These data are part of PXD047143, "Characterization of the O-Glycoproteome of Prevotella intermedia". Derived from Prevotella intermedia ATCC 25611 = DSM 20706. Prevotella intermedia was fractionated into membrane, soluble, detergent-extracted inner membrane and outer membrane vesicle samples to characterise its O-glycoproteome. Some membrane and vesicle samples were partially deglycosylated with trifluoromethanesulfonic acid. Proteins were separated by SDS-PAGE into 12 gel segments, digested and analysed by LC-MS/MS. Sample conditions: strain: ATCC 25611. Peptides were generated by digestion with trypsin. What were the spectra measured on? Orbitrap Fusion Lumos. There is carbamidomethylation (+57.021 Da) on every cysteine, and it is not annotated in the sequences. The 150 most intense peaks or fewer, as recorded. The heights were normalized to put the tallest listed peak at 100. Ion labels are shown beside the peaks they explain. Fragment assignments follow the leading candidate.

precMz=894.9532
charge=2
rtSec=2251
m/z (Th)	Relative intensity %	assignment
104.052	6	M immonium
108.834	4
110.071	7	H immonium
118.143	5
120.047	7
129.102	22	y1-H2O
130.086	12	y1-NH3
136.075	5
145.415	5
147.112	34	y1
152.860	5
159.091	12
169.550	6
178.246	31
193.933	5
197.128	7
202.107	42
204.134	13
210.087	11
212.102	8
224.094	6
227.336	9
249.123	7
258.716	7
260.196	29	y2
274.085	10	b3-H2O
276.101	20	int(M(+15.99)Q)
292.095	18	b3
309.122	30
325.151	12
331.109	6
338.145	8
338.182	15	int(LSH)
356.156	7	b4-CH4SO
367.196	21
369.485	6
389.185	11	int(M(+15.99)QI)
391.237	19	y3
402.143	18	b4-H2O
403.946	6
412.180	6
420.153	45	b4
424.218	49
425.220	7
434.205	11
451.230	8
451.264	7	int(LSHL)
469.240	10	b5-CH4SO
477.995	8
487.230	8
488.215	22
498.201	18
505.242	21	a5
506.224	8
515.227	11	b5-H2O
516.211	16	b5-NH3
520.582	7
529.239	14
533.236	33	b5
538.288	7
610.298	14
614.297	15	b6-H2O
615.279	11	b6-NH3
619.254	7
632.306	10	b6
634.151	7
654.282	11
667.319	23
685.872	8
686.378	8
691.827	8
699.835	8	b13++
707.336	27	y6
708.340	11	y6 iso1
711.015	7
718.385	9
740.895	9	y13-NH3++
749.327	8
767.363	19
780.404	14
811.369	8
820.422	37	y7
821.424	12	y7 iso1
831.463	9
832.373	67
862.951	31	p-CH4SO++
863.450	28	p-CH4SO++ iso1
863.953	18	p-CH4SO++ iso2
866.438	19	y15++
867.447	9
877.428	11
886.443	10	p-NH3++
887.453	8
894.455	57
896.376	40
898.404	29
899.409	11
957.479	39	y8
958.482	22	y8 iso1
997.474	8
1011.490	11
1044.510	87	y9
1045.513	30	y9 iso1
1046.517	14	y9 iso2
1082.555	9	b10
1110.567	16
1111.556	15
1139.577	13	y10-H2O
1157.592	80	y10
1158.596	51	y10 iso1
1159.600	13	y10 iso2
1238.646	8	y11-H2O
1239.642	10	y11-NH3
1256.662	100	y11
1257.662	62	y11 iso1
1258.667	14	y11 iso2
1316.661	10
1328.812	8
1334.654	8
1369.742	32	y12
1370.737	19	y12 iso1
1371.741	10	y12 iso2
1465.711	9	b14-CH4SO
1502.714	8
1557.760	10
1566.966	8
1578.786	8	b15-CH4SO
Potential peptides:
1) GSM(+15.99)QIVLSHLNSDMIK | 99%
PTMs: oxidation on M3
Calculated monoisotopic mass: 1787.8910 Da
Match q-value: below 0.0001
Precursor neutral mass: 1787.892 Da